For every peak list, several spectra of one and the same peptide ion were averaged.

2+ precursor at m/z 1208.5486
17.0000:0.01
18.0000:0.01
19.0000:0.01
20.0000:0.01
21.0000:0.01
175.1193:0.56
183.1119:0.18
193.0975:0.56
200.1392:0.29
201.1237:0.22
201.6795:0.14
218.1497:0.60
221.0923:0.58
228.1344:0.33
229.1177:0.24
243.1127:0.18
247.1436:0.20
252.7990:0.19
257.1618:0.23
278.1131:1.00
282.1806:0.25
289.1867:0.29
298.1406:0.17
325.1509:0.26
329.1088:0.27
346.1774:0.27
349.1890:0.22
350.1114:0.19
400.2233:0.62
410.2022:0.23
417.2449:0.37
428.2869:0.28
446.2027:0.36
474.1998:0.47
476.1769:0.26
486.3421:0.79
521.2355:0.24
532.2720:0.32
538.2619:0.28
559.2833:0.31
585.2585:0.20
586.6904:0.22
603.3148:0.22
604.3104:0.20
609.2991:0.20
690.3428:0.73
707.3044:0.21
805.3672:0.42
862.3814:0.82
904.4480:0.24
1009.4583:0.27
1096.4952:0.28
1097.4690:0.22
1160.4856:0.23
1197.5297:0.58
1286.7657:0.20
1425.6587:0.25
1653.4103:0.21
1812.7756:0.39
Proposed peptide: GYGVNISGENN[+0.9840]ITSFGN[+0.9840]SADQAAK - 75% / GYGVNISGEN[+0.9840]NITSFGN[+0.9840]SADQAAK - 20%
The doubt is over which residue is modified.
What each peak is for the first candidate:
- 218.15: y2
- 289.19: y3
- 417.24: y4
- 532.27: y5
- 603.31: y6
- 690.34: y7
- 805.37: y8
- 862.38: y9
- 1009.46: y10
- 1096.50: y11
- 1197.53: y12
- 1425.66: y14
- 1812.78: y18
- 221.09: b2
- 278.11: b3
- 604.31: b6
- 200.14: y2-H2O
- 201.12: y2-NH3
- 400.22: y4-NH3
- 474.20: b5-NH3
- 193.10: a2
- 228.13: internal NI
- 229.12: internal N[+0.9840]I

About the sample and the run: This one is from Escherichia coli. For these spectra the fragmentation method was HCD.